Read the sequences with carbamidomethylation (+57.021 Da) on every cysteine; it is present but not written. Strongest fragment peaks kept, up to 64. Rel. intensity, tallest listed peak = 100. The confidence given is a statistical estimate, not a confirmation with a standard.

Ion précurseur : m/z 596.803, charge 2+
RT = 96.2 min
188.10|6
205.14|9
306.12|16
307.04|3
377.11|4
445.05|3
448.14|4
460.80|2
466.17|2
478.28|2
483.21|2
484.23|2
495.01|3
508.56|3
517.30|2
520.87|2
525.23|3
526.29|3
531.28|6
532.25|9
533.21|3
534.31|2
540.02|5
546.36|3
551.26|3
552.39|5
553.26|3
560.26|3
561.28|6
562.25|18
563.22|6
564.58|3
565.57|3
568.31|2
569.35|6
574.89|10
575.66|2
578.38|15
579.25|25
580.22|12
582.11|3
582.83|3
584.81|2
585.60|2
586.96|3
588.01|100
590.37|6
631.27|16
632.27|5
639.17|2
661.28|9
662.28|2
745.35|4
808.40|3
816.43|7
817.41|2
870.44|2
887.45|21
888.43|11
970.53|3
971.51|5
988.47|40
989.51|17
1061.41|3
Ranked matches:
1. SPSLFVNAATW [very high]
Modified residues: none | Molecular formula: C56H81N13O16 | Calculated mass: 1191.5924 Da | Backbone bonds with an ion: 7 of 10 | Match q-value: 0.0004 | Source protein: Bifunctional protein PutA (putA, P09546) | Position in protein: 201-211 | Species: Escherichia coli | Neutral mass: 1191.591 Da
Interpreted peaks: y1 +W (205.14) | y2 +T (306.12) | y3 +A (377.11) | y4 +A (448.14) | y5 +N (562.25) | y6 +V (661.28) | y7 +F (808.40) | b5 (532.25) | b6 +V (631.27) | b7 +N (745.35) | b8 +A (816.43) | b9 +A (887.45) | b10 +T (988.47) | b9-NH3 (870.44) | b10-H2O (970.53) | b10-NH3 (971.51) | parent-H2O++ (588.01) | b5 13C (533.21) | y5 13C (563.22) | b6 13C (632.27) | y6 13C (662.28) | b8 13C (817.41) | b9 13C (888.43) | b10 13C (989.51)

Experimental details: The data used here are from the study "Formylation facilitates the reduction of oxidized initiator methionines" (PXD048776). Sample organism: Escherichia coli. The sample: method: C18 nanoLC, Orbitrap Fusion Lumos, positive mode, DDA CID. Protease: trypsin. MS/MS fragmentation: CID. The fragment scans are low resolution (about ±0.5 m/z).